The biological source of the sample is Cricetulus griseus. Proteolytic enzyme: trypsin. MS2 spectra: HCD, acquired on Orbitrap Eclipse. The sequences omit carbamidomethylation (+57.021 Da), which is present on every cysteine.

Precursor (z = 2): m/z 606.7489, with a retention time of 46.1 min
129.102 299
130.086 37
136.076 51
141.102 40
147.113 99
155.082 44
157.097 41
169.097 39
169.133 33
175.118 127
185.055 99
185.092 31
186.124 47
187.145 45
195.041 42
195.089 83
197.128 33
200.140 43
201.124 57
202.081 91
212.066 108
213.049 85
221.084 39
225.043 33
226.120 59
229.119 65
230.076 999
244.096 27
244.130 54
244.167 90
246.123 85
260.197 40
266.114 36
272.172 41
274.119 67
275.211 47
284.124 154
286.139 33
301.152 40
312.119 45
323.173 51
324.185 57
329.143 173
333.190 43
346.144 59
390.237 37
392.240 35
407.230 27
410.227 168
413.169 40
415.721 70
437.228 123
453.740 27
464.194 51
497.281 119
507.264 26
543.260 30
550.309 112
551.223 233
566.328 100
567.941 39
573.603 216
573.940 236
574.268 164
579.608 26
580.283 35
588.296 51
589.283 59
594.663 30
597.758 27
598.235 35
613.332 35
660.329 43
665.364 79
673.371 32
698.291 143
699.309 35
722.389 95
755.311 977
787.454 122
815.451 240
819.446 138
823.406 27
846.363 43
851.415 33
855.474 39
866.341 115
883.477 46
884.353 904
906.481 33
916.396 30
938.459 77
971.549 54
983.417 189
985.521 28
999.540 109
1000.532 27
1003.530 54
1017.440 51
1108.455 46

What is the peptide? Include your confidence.
DNVEGFSCER, probability 0.99

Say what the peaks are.
175.118 (y1+), 201.124 (internal-VE-CO), 202.081 (a2+), 212.066 (b2-H2O+), 213.049 (b2-NH3+), 229.119 (internal-VE), 230.076 (b2+), 286.139 (internal-VEG), 301.152 (a3+), 312.119 (b3-NH3+), 329.143 (b3+), 464.194 (y3+), 551.223 (y4+), 598.235 (p-NH3++), 698.291 (y5+), 755.311 (y6+), 866.341 (y7-H2O+), 884.353 (y7+), 983.417 (y8+)

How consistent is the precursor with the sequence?
The computed m/z is 606.7511; the error is therefore -3.7 ppm.